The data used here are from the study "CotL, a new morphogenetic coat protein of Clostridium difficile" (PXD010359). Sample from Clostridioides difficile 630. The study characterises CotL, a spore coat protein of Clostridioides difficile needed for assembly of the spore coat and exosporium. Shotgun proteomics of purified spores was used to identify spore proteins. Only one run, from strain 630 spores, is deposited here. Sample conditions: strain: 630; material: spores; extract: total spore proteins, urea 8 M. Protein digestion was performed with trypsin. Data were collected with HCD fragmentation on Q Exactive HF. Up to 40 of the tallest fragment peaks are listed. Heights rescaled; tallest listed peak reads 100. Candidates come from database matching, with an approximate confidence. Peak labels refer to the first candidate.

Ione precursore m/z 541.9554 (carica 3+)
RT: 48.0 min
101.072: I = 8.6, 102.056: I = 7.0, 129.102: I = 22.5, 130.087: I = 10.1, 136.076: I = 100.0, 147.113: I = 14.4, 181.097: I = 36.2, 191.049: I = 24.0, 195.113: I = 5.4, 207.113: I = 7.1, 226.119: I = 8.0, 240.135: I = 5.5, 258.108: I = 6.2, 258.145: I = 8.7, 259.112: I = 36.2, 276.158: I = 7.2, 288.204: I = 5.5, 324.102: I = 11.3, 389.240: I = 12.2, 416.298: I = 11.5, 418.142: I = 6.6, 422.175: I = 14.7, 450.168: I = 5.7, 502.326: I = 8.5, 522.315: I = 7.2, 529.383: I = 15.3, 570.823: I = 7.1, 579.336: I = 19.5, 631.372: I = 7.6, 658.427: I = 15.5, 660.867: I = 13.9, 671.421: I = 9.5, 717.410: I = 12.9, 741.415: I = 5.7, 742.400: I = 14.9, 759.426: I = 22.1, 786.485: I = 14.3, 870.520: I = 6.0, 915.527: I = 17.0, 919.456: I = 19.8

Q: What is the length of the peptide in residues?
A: Number of residues: 12.

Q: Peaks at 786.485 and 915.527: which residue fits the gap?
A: Measured gap 129.042 versus residue mass 129.043: a match to glutamate (E).

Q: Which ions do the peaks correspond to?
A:
ion	m/z
Imm-Q	101.072
Imm-E	102.056
y1-H2O	129.102
y1-NH3	130.087
Imm-Y	136.076
y1	147.113
b1	191.049
b2-CH4SO	240.135
int. EQ	258.108
int. KE	258.145
y3	416.298
y8++	522.315
y4	529.383
y9-NH3++	570.823
y9++	579.336
y5	658.427
y10++	660.867
y11++	717.410
y6	786.485
y7	915.527

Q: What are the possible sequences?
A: [Carbamyl]-M[Oxidation]LYNKEQELLRK
Match confidence: fairly high, 90%

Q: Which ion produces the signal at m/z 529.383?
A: The identity of the m/z 529.383 peak is y4: the last 4 residues (LLRK), charge 1+.

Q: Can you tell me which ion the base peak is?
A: Identity of m/z 136.076: Imm-Y - the immonium ion of tyrosine.